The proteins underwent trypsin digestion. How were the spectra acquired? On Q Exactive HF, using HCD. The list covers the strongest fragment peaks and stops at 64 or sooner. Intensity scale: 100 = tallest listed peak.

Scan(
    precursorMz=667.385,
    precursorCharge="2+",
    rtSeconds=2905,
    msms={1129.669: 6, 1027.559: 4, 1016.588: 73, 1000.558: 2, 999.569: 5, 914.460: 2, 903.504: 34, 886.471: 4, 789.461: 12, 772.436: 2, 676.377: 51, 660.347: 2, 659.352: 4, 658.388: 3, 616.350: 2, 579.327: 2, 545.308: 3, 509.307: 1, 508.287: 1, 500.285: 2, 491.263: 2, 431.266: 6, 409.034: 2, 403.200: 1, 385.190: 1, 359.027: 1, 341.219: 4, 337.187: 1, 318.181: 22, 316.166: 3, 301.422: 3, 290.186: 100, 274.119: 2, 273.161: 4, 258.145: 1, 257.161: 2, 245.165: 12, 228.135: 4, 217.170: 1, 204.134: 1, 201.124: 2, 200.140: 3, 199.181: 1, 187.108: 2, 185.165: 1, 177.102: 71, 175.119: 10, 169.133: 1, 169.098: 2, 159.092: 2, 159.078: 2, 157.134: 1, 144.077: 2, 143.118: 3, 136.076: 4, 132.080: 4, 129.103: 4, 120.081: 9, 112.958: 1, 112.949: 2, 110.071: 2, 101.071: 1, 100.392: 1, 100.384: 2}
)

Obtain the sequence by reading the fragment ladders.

The precursor is at m/z 667.385, its charge is 2+, and its neutral mass is 1332.755 Da.

y series read C-terminus first; origin at water plus a proton (19.018):
y1 175.119: +156.101 = R
y? 508.287: +333.168 = residues not identified by this step
y? 579.327: +71.040 = A
y? 676.377: +97.050 = P
y? 789.461: +113.084 = L/I
y? 903.504: +114.043 = N
y? 1016.588: +113.084 = L/I
y? 1129.669: +113.081 = L/I
Taking the last y ion from MH+ leaves 204.09 = F with the terminal +57.02

b series, N-terminal end first, starting from the mass of a proton (1.007):
b? 318.181: +317.174 = residues not identified by this step
b? 431.266: +113.085 = L/I
b? 545.308: +114.042 = N
b? 658.388: +113.080 = L/I

Result: (+57.02)-FLLNLPA[gap 333.168]R, incomplete where a mass is shown. L stands for leucine or isoleucine, which have the same mass.

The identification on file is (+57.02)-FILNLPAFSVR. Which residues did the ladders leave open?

333.168: FSV, 333.169 by calculation
The whole peptide comes to 1332.755 Da, against 1332.755 measured.

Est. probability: 90%
Peaks accounted for:
imm F: 120.081
int(PA): 169.098
y1: 175.119
a1: 177.102
int(SV): 187.108
int(LN-CO): 200.140
int(LN): 228.135
y2-NH3: 257.161
a2: 290.186
int(PAF): 316.166
b2: 318.181
int(ILN): 341.219
int(PAFS): 403.200
b3: 431.266
y4-NH3: 491.263
y9-NH3++: 500.285
y4: 508.287
b4: 545.308
y5: 579.327
b5: 658.388
y6-NH3: 659.352
y6: 676.377
y7-NH3: 772.436
y7: 789.461
y8-NH3: 886.471
y8: 903.504
y9-NH3: 999.569
y9: 1016.588
y10: 1129.669